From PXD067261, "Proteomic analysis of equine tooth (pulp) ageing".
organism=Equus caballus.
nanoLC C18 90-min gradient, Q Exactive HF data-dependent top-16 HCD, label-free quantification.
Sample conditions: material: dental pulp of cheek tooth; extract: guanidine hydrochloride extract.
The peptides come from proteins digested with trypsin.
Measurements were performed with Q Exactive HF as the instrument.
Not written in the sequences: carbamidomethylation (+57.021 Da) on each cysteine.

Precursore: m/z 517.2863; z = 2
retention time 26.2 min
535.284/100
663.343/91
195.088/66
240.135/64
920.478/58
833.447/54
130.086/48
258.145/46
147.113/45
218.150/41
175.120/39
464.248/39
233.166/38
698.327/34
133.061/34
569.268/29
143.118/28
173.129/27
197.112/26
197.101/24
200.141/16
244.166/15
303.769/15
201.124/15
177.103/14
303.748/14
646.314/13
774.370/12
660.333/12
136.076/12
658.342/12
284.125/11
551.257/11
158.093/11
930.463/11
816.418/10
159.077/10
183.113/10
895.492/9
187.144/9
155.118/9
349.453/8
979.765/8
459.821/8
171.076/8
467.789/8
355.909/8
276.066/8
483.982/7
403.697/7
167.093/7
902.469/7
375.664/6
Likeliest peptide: LSGLQASTTR
ID confidence: very strong
Lower-ranked matches: -
Modified residues: none; Calculated monoisotopic mass: 1032.5564 Da; Precursor error: +1.6 ppm; Intensity explained: 47%; Backbone bonds with an ion: 7 of 9; Measured neutral mass: 1032.558 Da
Fragment annotation: [(158.093, "y1-NH3"), (159.077, "internal-AS"), (173.129, "a2"), (175.120, "y1"), (183.113, "b2-H2O"), (201.124, "b2"), (240.135, "b3-H2O"), (258.145, "b3"), (464.248, "y4"), (535.284, "y5"), (646.314, "y6-NH3"), (663.343, "y6"), (816.418, "y8-NH3"), (833.447, "y8"), (902.469, "y9-H2O"), (920.478, "y9")]